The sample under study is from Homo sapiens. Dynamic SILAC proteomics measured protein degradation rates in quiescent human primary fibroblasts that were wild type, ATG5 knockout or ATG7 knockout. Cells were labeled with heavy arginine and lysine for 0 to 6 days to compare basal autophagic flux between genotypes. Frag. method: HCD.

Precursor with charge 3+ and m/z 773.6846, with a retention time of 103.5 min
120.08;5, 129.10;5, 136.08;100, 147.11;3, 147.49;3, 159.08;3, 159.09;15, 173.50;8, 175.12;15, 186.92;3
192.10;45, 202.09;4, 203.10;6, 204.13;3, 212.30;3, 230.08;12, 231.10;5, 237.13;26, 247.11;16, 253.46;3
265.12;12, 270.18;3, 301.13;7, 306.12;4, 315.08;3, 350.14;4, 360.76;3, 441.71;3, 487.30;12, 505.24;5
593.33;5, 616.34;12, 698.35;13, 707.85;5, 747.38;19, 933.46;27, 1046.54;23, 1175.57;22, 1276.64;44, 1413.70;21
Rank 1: YTEADYYHTELWMEQALR
Probability correct: 0.99
Other possibilities: n/a
PTMs: none; Chemical formula: C105H147N25O33S; Calculated monoisotopic mass: 2318.0314 Da; Share of listed intensity explained: 75%; Cleavages seen: 10 of 17; Protein match: Prolyl 4-hydroxylase subunit alpha-1 (P4HA1, P13674); Position in protein: 175-192; Neutral mass: 2318.032 Da
Peak labels:
ion	m/z
Y immonium	136.08
y10	1276.64
y7	933.46
a2	237.13
y8	1046.54
y9	1175.57
y11	1413.70
y6	747.38
b2-H2O	247.11
y1	175.12
W immonium	159.09
y11-H2O++	698.35
y5	616.34
y4	487.30
b2	265.12
internal YH	301.13
internal TE-CO	203.10
internal TE	231.10
internal ADY	350.14